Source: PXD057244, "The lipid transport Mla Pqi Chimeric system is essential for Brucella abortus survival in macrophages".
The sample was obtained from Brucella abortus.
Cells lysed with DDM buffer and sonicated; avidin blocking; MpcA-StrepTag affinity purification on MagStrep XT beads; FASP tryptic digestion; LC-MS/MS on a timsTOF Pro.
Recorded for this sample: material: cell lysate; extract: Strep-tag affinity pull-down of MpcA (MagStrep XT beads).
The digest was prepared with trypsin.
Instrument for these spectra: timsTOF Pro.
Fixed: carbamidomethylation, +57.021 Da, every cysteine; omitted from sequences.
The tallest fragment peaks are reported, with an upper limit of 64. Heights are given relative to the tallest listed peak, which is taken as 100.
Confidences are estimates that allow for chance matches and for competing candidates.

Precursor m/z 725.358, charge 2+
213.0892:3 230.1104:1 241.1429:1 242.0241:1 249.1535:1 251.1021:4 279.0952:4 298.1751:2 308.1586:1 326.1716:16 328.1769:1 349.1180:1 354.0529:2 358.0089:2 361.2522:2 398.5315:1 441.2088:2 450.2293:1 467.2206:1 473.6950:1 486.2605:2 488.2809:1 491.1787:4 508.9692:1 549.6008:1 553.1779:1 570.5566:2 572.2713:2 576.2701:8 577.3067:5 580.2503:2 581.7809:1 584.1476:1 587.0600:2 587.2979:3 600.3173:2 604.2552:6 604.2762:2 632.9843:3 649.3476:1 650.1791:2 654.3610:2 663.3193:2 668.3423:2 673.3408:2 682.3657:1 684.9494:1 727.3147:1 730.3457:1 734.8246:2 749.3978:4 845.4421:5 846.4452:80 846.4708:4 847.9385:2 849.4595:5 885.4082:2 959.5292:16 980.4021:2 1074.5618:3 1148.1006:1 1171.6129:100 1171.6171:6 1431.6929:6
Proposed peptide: DYPDLPFNEAIR
Estimated confidence: 99%
Close rivals: -
PTMs: none
Formula: C66H96N16O21
Calculated monoisotopic mass: 1448.6936 Da
Matched intensity: 69%
Backbone bonds with an ion: 6 of 11
Protein match: Cysteine--tRNA ligase (cysS, Q57E65)
Organism: Brucella abortus
Ions assigned: 251.1021 = a2; 279.0952 = b2; 326.1716 = int PDL; 488.2809 = y4; 491.1787 = b4; 577.3067 = y10-H2O++; 604.2552 = b5; 749.3978 = y6; 846.4452 = y7; 959.5292 = y8; 1074.5618 = y9; 1171.6129 = y10